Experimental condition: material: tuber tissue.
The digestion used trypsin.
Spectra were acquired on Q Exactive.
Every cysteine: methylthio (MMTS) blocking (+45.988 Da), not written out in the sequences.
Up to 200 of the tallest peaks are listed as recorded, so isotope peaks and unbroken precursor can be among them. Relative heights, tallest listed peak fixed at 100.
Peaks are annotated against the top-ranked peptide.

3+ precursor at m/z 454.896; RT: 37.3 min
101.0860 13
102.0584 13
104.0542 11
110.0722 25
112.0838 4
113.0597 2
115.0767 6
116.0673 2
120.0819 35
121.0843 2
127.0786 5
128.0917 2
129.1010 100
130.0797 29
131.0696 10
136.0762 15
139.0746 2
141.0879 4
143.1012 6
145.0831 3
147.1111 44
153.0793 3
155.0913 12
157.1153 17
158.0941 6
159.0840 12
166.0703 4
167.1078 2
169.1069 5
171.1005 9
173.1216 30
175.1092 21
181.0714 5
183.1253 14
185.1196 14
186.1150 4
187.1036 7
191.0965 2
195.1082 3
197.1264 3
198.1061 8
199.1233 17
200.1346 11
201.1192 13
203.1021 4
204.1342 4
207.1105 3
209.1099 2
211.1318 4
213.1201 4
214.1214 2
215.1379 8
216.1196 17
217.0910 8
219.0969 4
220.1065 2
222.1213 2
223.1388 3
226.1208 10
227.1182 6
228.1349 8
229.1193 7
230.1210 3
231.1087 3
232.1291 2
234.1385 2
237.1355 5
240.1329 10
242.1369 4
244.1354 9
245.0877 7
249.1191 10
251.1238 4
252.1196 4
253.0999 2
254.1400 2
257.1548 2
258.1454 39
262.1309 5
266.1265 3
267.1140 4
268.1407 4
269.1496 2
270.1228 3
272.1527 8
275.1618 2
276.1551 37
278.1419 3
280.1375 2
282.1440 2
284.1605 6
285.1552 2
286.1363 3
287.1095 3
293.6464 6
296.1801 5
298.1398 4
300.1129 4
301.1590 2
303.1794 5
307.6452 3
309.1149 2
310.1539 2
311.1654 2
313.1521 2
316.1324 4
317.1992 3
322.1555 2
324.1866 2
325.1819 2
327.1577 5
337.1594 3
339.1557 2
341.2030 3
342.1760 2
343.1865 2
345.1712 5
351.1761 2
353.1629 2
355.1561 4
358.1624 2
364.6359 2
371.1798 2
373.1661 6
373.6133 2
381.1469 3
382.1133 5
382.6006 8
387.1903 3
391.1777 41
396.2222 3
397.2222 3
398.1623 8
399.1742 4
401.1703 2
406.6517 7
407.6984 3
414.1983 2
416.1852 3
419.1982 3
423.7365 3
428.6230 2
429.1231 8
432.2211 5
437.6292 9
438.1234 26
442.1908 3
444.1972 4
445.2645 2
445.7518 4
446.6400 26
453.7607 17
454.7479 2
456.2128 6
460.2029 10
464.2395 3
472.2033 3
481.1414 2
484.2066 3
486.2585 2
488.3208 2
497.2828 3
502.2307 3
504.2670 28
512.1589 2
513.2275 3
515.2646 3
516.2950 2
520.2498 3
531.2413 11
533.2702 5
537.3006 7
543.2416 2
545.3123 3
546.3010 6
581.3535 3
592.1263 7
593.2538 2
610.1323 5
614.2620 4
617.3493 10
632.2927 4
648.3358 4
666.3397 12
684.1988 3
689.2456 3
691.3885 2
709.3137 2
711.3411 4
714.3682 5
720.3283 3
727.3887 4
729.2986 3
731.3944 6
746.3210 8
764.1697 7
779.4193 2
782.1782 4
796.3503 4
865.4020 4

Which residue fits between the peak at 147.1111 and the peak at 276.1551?
The match is glutamate (E): gap 129.0440, residue mass 129.0426.

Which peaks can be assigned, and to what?
147.1111 (y1 +K), 276.1551 (y2 +E), 391.1777 (y3 +D), 504.2670 (y4 +I), 617.3493 (y5 +L), 731.3944 (y6 +N), 345.1712 (b3 +SKE), 460.2029 (b4 +D), 531.2413 (b5 +A), 266.1265 (b5(2+)), 632.2927 (b6 +T), 746.3210 (b7 +N), 129.1010 (y1-H2O), 258.1454 (y2-H2O), 373.1661 (y3-H2O), 486.2585 (y4-H2O), 714.3682 (y6-NH3), 442.1908 (b4-H2O), 513.2275 (b5-H2O), 307.6452 (b6-H2O(2+)), 729.2986 (b7-NH3), 358.1624 (internal IDE)

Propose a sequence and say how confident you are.
SKEDATNLIDEK (confident)

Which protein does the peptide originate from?
Protein disulfide-isomerase (KY290_027189, A0ABQ7UEE6), residues 146 to 157; it is shared, with other genes numbering 1.

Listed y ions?
y1, y2, y3, y4, y5 and y6.

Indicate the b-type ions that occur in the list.
b3, b4, b5, b6 and b7.

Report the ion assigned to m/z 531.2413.
The peak at m/z 531.2413 is assigned to b5, which represents the first 5 residues (SKEDA), charge 1+.